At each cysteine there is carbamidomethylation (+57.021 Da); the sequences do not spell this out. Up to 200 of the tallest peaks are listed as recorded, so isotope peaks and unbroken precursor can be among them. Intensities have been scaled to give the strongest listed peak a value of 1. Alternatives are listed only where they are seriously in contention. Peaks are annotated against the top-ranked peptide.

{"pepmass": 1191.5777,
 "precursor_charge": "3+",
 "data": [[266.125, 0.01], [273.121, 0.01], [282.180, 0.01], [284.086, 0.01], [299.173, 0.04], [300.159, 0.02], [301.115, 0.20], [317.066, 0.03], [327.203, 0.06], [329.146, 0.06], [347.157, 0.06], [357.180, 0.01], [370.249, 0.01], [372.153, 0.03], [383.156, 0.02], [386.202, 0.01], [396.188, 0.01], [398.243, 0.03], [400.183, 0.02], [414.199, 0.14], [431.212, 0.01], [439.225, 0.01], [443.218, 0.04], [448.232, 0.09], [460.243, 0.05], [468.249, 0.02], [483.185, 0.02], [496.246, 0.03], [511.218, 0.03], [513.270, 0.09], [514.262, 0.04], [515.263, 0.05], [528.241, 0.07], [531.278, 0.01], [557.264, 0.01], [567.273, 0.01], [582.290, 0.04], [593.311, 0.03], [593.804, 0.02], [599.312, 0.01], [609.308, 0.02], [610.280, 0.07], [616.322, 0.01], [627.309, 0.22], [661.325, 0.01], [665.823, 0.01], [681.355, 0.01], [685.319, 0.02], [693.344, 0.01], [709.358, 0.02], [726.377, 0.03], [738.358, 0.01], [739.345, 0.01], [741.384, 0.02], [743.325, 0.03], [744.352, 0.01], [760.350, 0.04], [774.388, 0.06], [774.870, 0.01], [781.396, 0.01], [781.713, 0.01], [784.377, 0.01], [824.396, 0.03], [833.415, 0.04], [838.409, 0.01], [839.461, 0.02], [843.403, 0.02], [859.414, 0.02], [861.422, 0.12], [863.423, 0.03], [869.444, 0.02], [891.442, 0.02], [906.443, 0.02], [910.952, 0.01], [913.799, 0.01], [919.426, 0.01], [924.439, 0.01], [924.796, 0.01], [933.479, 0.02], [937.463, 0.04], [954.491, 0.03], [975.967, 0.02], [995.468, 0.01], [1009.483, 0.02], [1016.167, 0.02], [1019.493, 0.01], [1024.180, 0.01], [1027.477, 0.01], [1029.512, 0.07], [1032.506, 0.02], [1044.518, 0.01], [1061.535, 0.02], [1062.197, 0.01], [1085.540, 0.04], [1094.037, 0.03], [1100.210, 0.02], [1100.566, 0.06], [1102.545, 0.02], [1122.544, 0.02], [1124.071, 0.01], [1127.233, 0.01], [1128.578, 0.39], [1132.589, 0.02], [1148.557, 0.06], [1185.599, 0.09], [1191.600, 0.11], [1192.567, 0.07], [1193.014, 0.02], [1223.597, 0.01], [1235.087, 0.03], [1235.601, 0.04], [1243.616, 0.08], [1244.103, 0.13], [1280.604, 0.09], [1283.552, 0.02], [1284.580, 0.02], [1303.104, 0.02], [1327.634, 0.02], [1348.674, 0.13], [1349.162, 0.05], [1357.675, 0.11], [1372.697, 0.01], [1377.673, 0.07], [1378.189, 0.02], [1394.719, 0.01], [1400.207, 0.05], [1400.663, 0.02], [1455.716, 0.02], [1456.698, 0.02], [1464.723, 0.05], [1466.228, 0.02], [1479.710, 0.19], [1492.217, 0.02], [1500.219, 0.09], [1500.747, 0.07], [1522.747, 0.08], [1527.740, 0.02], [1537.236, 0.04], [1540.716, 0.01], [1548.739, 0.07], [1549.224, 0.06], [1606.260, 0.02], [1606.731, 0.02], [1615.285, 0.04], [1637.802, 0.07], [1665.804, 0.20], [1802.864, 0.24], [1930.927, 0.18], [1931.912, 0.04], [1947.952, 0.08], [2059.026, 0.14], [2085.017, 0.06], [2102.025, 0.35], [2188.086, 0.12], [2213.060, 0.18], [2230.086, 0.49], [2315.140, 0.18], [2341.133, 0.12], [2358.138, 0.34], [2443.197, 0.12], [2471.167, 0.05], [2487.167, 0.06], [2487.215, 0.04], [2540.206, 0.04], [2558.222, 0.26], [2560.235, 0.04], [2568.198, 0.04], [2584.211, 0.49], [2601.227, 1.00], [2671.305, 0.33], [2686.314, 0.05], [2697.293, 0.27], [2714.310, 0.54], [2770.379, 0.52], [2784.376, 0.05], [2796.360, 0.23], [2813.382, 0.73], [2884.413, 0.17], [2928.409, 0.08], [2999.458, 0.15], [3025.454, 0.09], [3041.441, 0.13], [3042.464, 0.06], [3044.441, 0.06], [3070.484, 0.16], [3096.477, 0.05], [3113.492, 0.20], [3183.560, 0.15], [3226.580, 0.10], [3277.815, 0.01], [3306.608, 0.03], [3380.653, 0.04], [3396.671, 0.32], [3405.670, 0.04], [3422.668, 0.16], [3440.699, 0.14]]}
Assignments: 347.16 [y3]; 460.24 [y4]; 531.28 [y5]; 760.35 [y7]; 859.41 [y8]; 448.23 [b4]; 616.32 [b6]; 774.39 [b8]; 861.42 [b9]; 431.21 [b9²⁺]; 1029.51 [b11]; 515.26 [b11²⁺]; 1128.58 [b12]; 1185.60 [b13]; 593.31 [b13²⁺]; 1348.67 [b14]; 1479.71 [b15]; 1665.80 [b17]; 833.42 [b17²⁺]; 1802.86 [b18]; 1930.93 [b19]; 2102.03 [b20]; 2230.09 [b21]; 2358.14 [b22]; 1243.62 [b23²⁺]; 2601.23 [b24]; 2714.31 [b25]; 1357.68 [b25²⁺]; 2813.38 [b26]; 3113.49 [b29]; 3226.58 [b30]; 329.15 [y3-H2O]; 443.22 [y4-NH3]; 513.27 [y5-H2O]; 743.33 [y7-NH3]; 954.49 [y9-H2O]; 843.40 [b9-H2O]; 665.82 [b14-H2O²⁺]; 1548.74 [b16-H2O]; 774.87 [b16-H2O²⁺]; 824.40 [b17-H2O²⁺]; 2085.02 [b20-NH3]; 2213.06 [b21-NH3]; 2341.13 [b22-NH3]; 1235.09 [b23-NH3²⁺]; 2584.21 [b24-NH3]; 2697.29 [b25-NH3]; 2796.36 [b26-NH3]; 1455.72 [b27-NH3²⁺]; 3025.45 [b28-NH3]; 3096.48 [b29-NH3]; 3422.67 [b32-NH3]; 2686.31 [a25]; 266.13 [int HQ]; 299.17 [int ALN]; 300.16 [int DAL]; 301.12 [int NDA]; 327.20 [int LVN]; 357.18 [int QDL]; 372.15 [int QQD]; 398.24 [int ALNV]; 400.18 [int VNDA]; 414.20 [int NDAL]
Interpretation: YAGRPASASPAVGYMSVHQK[+43.0058]QQQDLVNDALNVD
Assignment confidence: 75%
Observed mass: 3571.711 Da

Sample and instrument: Species sampled: Enterobacter cloacae. The sample: strain: ATCC 23355; material: cell lysate; extract: streptavidin enrichment of click-labelled proteins. The proteins had been digested by trypsin. Data were collected on Q Exactive Plus. Charge deconvolution was applied to those fragments whose charge was readable.